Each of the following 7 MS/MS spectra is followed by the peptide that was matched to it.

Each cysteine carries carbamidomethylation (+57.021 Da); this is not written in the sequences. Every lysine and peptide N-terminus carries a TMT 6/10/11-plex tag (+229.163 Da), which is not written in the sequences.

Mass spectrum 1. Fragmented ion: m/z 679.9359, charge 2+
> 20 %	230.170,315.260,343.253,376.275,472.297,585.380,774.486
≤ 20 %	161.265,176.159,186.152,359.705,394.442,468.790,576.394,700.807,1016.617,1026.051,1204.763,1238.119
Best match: IELPTTVK (high, 98%)
Formula: C57[13C]8H113N11[15N]2O17 | Precursor error: -1.0 ppm | Matched intensity: 84% | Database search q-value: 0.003 | Observed mass: 1357.857 Da
Fragment matches: 230.170 = whole tag, 315.260 = a1, 343.253 = b1, 376.275 = y1, 472.297 = b2, 576.394 = y3, 585.380 = b3, 774.486 = y5, 1016.617 = y7

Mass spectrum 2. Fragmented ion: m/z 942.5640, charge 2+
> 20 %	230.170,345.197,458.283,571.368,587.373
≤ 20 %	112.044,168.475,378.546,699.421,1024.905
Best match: DLIQGLLTVDPNK (fairly high, 90%)
Formula: C79[13C]8H148N18[15N]2O25 | Precursor error: +0.0 ppm | Matched intensity: 82% | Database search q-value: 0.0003 | Observed mass: 1883.113 Da
Fragment matches: 230.170 = whole tag, 345.197 = b1, 458.283 = b2, 571.368 = b3, 587.373 = y3, 699.421 = b4

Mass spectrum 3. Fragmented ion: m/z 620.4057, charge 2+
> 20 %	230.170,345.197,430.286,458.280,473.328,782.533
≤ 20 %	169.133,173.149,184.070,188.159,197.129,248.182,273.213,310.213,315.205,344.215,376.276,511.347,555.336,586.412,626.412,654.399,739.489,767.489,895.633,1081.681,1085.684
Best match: DIPVLPK (high, 99%)
Formula: C53[13C]8H104N10[15N]2O14 | Precursor error: -2.9 ppm | Matched intensity: 93% | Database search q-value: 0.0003 | Observed mass: 1238.797 Da
Fragment matches: 169.133 = internal-PV-28, 197.129 = internal-PV, 230.170 = whole tag, 310.213 = internal-IPV, 345.197 = b1, 376.276 = y1, 430.286 = a2, 458.280 = b2, 473.328 = y2, 555.336 = b3, 586.412 = y3, 626.412 = a4, 654.399 = b4, 739.489 = a5, 767.489 = b5, 782.533 = y5

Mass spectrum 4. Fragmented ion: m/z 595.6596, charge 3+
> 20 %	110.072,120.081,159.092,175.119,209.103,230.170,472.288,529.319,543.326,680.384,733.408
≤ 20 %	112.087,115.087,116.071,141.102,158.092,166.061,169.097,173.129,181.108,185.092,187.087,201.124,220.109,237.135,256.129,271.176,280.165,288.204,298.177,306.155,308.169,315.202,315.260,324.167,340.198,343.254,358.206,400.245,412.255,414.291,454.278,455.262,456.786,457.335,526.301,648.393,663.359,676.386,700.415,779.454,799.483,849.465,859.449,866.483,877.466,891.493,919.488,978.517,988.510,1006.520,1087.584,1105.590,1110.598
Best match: IADFGWSVHAPSLR (high, 99%)
Formula: C80[13C]4H126N21[15N]O21 | Precursor error: -0.2 ppm | Matched intensity: 92% | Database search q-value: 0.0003 | Observed mass: 1783.957 Da
Fragment matches: 110.072 = imm(H), 112.087 = imm(R-17), 120.081 = imm(F), 141.102 = internal-AP-28, 158.092 = y1-17, 159.092 = imm(W), 169.097 = internal-AP, 173.129 = internal-SL-28, 175.119 = y1, 181.108 = internal-HA-28, 185.092 = internal-PS, 201.124 = internal-SL, 209.103 = internal-HA, 230.170 = whole tag, 237.135 = internal-VH, 256.129 = internal-APS, 271.176 = y2-17, 280.165 = internal-PSL-18, 288.204 = y2, 298.177 = internal-PSL, 306.155 = internal-HAP, 308.169 = internal-VHA, 315.260 = a1, 324.167 = internal-SVH, 343.254 = b1, 358.206 = y3-17, 414.291 = b2, 454.278 = y4-18, 455.262 = y4-17, 472.288 = y4, 526.301 = y5-17, 529.319 = b3, 543.326 = y5, 648.393 = a4, 663.359 = y6-17, 676.386 = b4, 680.384 = y6, 733.408 = b5, 779.454 = y7, 849.465 = y8-17, 866.483 = y8, 891.493 = a6, 919.488 = b6, 988.510 = b7-18, 1006.520 = b7, 1087.584 = b8-18, 1105.590 = b8

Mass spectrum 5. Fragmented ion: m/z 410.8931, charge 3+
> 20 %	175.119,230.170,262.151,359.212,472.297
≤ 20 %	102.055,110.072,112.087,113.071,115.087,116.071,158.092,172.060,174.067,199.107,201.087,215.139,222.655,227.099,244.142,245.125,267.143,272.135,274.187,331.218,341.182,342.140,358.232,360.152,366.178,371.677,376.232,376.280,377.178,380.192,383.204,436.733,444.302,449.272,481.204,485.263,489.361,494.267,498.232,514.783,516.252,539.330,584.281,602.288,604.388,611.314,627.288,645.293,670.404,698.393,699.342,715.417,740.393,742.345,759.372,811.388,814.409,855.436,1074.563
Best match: EIPERDSR (high, 99%)
Formula: C48[13C]4H88N15[15N]O18 | Precursor error: +0.6 ppm | Matched intensity: 75% | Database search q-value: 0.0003 | Observed mass: 1229.657 Da
Fragment matches: 102.055 = imm(E), 112.087 = imm(R-17), 158.092 = y1-17, 175.119 = y1, 230.170 = whole tag, 244.142 = y2-18, 245.125 = y2-17, 262.151 = y2, 267.143 = y4^2+, 272.135 = internal-RD, 331.218 = a1, 359.212 = b1, 360.152 = y3-17, 371.677 = y6-17^2+, 377.178 = y3, 380.192 = y6^2+, 383.204 = internal-PER, 436.733 = y7^2+, 444.302 = a2, 472.297 = b2, 485.263 = b6^2+, 498.232 = internal-PERD, 516.252 = y4-17, 645.293 = y5-17, 698.393 = b4, 742.345 = y6-17, 759.372 = y6, 855.436 = y7-17

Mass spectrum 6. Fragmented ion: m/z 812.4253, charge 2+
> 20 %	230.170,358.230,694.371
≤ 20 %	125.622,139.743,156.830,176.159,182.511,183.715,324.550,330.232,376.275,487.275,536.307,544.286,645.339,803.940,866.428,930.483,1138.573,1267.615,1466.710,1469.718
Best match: QEGTLGDSACK (high, 99%)
Formula: C61[13C]8H116N16[15N]2O24S | Precursor error: +1.3 ppm | Matched intensity: 73% | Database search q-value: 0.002 | Observed mass: 1622.836 Da
Fragment matches: 230.170 = whole tag, 330.232 = a1, 358.230 = b1, 376.275 = y1, 487.275 = b2, 536.307 = y2, 544.286 = b3, 645.339 = b4, 694.371 = y4, 866.428 = y6, 930.483 = b7

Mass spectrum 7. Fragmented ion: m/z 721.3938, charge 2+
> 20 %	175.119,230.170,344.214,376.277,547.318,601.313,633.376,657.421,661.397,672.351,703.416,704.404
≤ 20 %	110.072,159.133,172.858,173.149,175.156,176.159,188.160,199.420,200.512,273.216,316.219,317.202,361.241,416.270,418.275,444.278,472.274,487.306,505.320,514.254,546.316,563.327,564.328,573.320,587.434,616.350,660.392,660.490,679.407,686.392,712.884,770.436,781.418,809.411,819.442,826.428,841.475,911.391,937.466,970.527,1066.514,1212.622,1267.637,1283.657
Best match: NQEAHQEK (high, 99%)
Formula: C55[13C]8H102N16[15N]2O20 | Precursor error: +0.3 ppm | Matched intensity: 44% | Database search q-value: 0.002 | Observed mass: 1440.773 Da
Fragment matches: 110.072 = imm(H), 230.170 = whole tag, 316.219 = a1, 344.214 = b1, 376.277 = y1, 444.278 = a2, 472.274 = b2, 487.306 = y2-18, 505.320 = y2, 573.320 = a3, 601.313 = b3, 616.350 = y3-17, 633.376 = y3, 672.351 = b4, 712.884 = precursor-17^2+, 770.436 = y4, 781.418 = a5, 809.411 = b5, 841.475 = y5, 937.466 = b6, 970.527 = y6, 1066.514 = b7

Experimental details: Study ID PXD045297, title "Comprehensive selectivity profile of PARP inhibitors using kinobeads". Sample species: Homo sapiens. Kinobeads competition pull-down with PARP inhibitors (olaparib, talazoparib, niraparib) in a lysate mix of human cell lines and placenta, in a 9-point dose-response with TMT quantification. The aim is to find kinase off-targets of each inhibitor. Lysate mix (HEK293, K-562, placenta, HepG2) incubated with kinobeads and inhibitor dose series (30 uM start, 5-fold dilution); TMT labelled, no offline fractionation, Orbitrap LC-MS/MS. The proteins were cleaved with trypsin.